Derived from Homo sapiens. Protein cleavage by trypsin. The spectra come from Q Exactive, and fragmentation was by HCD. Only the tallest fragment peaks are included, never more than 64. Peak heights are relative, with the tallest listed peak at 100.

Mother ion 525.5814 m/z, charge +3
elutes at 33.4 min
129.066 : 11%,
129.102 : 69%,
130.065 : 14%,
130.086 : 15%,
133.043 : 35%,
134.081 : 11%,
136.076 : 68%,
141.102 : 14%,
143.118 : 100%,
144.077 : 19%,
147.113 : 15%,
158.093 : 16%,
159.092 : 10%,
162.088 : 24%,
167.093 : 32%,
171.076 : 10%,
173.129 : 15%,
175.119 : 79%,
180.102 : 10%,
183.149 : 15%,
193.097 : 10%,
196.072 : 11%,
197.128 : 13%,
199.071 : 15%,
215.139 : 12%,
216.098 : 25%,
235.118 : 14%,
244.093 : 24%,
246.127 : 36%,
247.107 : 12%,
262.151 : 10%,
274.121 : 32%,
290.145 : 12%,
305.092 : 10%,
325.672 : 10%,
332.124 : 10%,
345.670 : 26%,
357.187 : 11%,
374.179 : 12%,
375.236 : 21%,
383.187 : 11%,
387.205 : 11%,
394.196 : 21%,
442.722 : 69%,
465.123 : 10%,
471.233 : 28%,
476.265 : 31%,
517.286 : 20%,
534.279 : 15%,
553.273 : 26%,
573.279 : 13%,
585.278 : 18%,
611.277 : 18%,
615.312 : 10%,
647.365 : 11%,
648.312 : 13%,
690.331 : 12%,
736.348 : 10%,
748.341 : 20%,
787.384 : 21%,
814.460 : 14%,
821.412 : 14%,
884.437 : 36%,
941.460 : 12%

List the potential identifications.
(+57.02)-SC(+57.02)C(+57.02)LIPPHSGAYR
ID confidence: 0.90

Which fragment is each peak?
  133.043 imm(C(cam))
  136.076 imm(Y)
  158.093 y(1)-NH3
  175.119 y(1)
  216.098 internal SGA
  305.092 b(2)
  345.670 y(6)^2+
  387.205 internal C(+57.02)LI
  394.196 y(7)^2+
  442.722 y(8)^2+
  465.123 b(3)
  553.273 y(5)
  690.331 y(6)
  787.384 y(7)
  884.437 y(8)